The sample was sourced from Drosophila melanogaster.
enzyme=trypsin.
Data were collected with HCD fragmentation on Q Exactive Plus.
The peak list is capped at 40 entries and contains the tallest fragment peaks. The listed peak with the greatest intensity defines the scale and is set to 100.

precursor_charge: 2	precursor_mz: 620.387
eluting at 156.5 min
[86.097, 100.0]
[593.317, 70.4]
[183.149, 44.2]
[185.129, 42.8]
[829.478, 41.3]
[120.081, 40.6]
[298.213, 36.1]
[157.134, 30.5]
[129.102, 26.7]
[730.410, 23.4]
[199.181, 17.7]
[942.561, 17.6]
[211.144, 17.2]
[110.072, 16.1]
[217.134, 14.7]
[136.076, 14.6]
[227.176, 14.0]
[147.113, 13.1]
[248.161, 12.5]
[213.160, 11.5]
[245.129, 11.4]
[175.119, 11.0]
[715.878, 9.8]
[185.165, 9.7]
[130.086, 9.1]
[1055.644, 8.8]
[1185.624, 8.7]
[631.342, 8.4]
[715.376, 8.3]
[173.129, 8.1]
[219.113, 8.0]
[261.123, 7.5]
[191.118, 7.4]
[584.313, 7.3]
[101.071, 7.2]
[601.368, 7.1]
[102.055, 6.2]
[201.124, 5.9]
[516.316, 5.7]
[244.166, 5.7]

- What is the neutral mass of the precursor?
  1238.759 Da, where the mass equals 2 times (m/z − 1.00728).

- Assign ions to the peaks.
  y1 (147.11), y5 (516.32), y6 (631.34), y7 (730.41), y8 (829.48), y9 (942.56), y10 (1055.64), b2 (185.13), b3 (298.21), y1-H2O (129.10), y1-NH3 (130.09), a2 (157.13), int. IV-CO (185.17), int. IL-CO (199.18), int. IV (213.16), int. IL (227.18), imm. L/I (86.10)

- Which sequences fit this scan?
  AILIVVDNAALK
Estimated probability: 99%

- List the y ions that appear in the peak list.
  y1, y5, y6, y7, y8, y9 and y10.

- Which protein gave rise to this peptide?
  Mediator of RNA polymerase II transcription subunit 12 (kto, Q9VW47), residues 1321 to 1332.